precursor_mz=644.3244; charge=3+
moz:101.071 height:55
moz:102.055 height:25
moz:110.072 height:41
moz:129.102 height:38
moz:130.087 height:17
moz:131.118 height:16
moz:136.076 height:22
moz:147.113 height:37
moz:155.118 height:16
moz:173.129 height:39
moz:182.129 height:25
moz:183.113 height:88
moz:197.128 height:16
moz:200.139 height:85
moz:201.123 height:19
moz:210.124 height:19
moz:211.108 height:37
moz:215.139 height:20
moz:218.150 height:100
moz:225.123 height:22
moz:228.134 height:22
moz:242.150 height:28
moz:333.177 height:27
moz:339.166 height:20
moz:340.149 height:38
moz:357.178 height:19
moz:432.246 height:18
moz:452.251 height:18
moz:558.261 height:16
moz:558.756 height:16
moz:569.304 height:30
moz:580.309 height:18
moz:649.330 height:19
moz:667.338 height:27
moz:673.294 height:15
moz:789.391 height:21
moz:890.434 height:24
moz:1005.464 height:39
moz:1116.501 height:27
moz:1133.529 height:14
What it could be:
#1 QVELQSLQDTGYHVDAK, confident, 99%
PTMs: none
Chemical formula: C83H131N23O30
Theoretical neutral mass: 1929.9432 Da
Precursor error: +4.2 ppm
Explained intensity: 77%
Cleavages seen: 11 of 16
From protein: Fungal lipase-type domain-containing protein (CHLRE_09g390615v5, A0A2K3DE56)
Position in protein: 117-133
Organism: Chlamydomonas reinhardtii
Precursor neutral mass: 1929.951 Da
Peak assignments:
147.113 → y1
218.150 → y2
333.177 → y3
432.246 → y4
569.304 → y5
789.391 → y7
890.434 → y8
1005.464 → y9
1133.529 → y10
228.134 → b2
357.178 → b3
129.102 → y1-H2O
130.087 → y1-NH3
201.123 → y2-NH3
1116.501 → y10-NH3
558.261 → y10-H2O^2
558.756 → y10-NH3^2
210.124 → b2-H2O
211.108 → b2-NH3
339.166 → b3-H2O
340.149 → b3-NH3
452.251 → b4-H2O
580.309 → b5-H2O
667.338 → b6-H2O
101.071 → a1
200.139 → a2
242.150 → internal LQ
102.055 → Imm-E
110.072 → Imm-H
136.076 → Imm-Y

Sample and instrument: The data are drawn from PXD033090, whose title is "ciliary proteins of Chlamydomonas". The sample under study is from Chlamydomonas reinhardtii. Experimental condition: strain: 21gr (CC-1690, mt+); genotype: wild type; material: cilia. Proteins were cut into peptides with trypsin. Fragmentation was carried out by HCD, with Q Exactive HF as the instrument.